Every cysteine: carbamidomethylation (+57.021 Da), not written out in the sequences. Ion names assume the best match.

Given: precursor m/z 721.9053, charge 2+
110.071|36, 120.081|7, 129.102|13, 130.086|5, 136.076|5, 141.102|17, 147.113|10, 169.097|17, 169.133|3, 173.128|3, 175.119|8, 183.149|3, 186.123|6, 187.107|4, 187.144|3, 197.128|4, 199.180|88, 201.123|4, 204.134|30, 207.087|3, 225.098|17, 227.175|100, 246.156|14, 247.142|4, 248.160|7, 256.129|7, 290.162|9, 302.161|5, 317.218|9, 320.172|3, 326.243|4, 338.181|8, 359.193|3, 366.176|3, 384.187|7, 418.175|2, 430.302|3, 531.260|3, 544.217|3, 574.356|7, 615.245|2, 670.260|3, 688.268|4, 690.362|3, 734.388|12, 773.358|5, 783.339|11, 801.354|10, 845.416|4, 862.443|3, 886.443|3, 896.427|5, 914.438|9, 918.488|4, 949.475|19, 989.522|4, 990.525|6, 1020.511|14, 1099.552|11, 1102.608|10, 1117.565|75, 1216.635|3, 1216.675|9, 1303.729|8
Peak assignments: 147.113 y1, 204.134 y2, 317.218 y3, 430.302 y4, 574.356 y6, 734.388 y7, 862.443 y8, 949.475 y9, 1020.511 y10, 1117.565 y11, 1216.635 y12, 227.175 b2, 326.243 b3, 129.102 y1-H2O, 130.086 y1-NH3, 186.123 y2-H2O, 187.107 y2-NH3, 845.416 y8-NH3, 1099.552 y11-H2O, 199.180 a2, 141.102 internal-PA-CO, 169.097 internal-PA, 169.133 internal-VP-CO, 173.128 internal-SL-CO, 197.128 internal-VP, 201.123 internal-SL, 256.129 internal-PAS, 384.187 internal-PASQ, 418.175 internal-CGSL, 544.217 internal-PASQC
Putative peptide: LIVPASQCGSLIGK, probability 0.99
Elemental formula: C63H111N17O19S | Monoisotopic mass: 1441.7963 Da | Explained intensity: 68% | Neutral mass: 1441.796 Da | Order not shown by the fragments: G9-S10

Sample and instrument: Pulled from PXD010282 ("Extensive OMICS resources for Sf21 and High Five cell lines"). Species in the dataset: Spodoptera frugiperda and Trichoplusia ni. Sample conditions: strain: Sf21; material: cells; extract: tryptic peptides, high pH reversed-phase prefractionated; method: MaxQuant Andromeda peak list, HCD FTMS. Digested with trypsin. Peaks come from MaxQuant's processed lists, in which most multiply charged fragments are given as 1+.